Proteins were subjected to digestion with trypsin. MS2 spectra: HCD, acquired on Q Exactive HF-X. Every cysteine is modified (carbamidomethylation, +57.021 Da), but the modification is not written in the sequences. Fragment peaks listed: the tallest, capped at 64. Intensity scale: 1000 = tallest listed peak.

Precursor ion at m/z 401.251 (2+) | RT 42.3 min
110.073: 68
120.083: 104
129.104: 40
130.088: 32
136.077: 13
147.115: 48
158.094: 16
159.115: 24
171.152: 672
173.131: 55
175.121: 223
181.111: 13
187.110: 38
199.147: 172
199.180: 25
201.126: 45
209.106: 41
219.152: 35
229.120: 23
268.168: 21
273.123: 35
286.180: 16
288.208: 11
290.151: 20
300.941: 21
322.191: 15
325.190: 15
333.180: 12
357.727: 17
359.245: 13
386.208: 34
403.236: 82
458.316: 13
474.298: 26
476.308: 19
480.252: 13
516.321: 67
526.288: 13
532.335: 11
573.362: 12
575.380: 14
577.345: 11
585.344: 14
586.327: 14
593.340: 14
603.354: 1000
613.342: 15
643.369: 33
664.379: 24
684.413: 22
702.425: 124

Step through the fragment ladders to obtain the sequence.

The neutral mass of the precursor (m/z 401.251, 2+) is 800.487 Da.

In the y series, reading runs from the C-terminus and begins at water plus a proton (19.018):
y1 175.121: +156.103 = R
y2 290.151: +115.030 = D
y3 403.236: +113.085 = L/I
y4 516.321: +113.085 = L/I
y5 603.354: +87.033 = S
y6 702.425: +99.071 = V
From: last y ion; to: whole peptide (MH+); difference: 99.07 = V

The b ions, taken from the N-terminus, build up from a proton (1.007):
b2 199.147: +198.140 = a mass that would fit V + V
b3 286.180: +87.033 = S

VVSLLDR matches; calculated mass 800.476 Da. Telling L from I takes more than these masses.

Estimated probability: 99%
Identified fragments: {"y1-NH3": 158.094, "internal VS-CO": 159.115, "a2": 171.152, "internal SL-CO": 173.131, "y1": 175.121, "internal VS": 187.110, "b2": 199.147, "internal SL": 201.126, "internal LD": 229.120, "b3-H2O": 268.168, "y2-NH3": 273.123, "b3": 286.180, "y2": 290.151, "y3-NH3": 386.208, "y3": 403.236, "y4": 516.321, "y5-H2O": 585.344, "y5-NH3": 586.327, "y5": 603.354, "y6-H2O": 684.413, "y6": 702.425}